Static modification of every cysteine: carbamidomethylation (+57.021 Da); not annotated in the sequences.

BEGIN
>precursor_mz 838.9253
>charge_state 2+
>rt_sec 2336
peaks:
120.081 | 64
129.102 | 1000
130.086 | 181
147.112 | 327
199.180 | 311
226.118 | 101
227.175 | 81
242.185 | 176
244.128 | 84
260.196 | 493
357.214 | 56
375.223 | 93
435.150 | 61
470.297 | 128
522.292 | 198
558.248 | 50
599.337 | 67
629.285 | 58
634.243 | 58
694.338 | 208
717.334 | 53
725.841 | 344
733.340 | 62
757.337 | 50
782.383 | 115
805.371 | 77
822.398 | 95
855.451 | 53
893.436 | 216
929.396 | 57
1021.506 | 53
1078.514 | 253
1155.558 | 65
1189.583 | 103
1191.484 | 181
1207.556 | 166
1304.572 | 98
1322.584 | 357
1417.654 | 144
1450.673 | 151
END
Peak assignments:
y1-H2O+	129.102
y2+	260.196
y12+	1322.584
y13++	725.841
y1+	147.112
a2+	199.180
y10+	1078.514
y8+	893.436
y6+	694.338
y4+	522.292
y1-NH3+	130.086
y2-H2O+	242.185
y11+	1207.556
y13+	1450.673
b13+	1417.654
b4+	470.297
y14++	782.383
y12-H2O+	1304.572
y7+	822.398
y3+	375.223
int(KD)	244.128
b2+	227.175
y7-NH3+	805.371
b5+	599.337
b11+	1155.558
imm. F	120.081
int(GDFD)	435.150
y3-H2O+	357.214
b8+	855.451
y13-NH3++	717.334
Possible peptides:
1. ILKDEGQAQGDFDIK 0.99
PTMs: none; Theoretical neutral mass: 1675.8417 Da; Precursor mass error: -3.4 ppm; Explained intensity: 88%; Precursor neutral mass: 1675.836 Da

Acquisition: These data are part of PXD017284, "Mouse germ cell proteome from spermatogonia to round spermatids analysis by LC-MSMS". The sample analysed here came from Mus musculus. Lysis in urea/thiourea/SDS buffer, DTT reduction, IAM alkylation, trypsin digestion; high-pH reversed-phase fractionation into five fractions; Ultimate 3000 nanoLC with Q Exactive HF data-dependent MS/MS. Sample details: material: male germ cells; time: round spermatids; fraction: fraction 1. The digestion used trypsin. Tandem mass spectra were obtained on Q Exactive HF by means of HCD fragmentation.